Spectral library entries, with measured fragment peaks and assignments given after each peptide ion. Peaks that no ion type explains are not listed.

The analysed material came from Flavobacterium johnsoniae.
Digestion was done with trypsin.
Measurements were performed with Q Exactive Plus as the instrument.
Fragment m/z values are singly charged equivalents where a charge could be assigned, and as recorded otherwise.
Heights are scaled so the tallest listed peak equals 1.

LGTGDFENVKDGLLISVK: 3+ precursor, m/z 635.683
143.118 / 0.24 <a2>;
147.113 / 0.55 <y1>;
159.076 / 0.23 <GT internal>;
171.113 / 0.26 <b2>;
183.113 / 0.12 <IS-H2O internal>;
186.123 / 0.13 <NV-CO internal>;
201.123 / 0.07 <IS internal>;
214.119 / 0.33 <NV internal>;
215.139 / 0.14 <y4-NH3^2>;
216.097 / 0.10 <GTG internal>;
244.093 / 0.17 <EN internal>;
246.181 / 0.16 <y2>;
286.141 / 0.09 <DGL internal>;
333.213 / 0.22 <y3>;
536.346 / 0.07 <y10^2>;
629.684 / 0.08 <parent-H2O^3>;
729.489 / 0.19 <y7>;
788.926 / 0.18 <y14^2>;
844.514 / 0.65 <y8>;
867.970 / 0.17 <y16^2>;
887.477 / 0.09 <y17-H2O^2>;
887.970 / 0.18 <y17-NH3^2>;
972.601 / 0.28 <y9>;
1461.831 / 0.35 <y13>;
1633.879 / 0.58 <y15>;
1791.946 / 1.00 <y17>
Match probability: 99%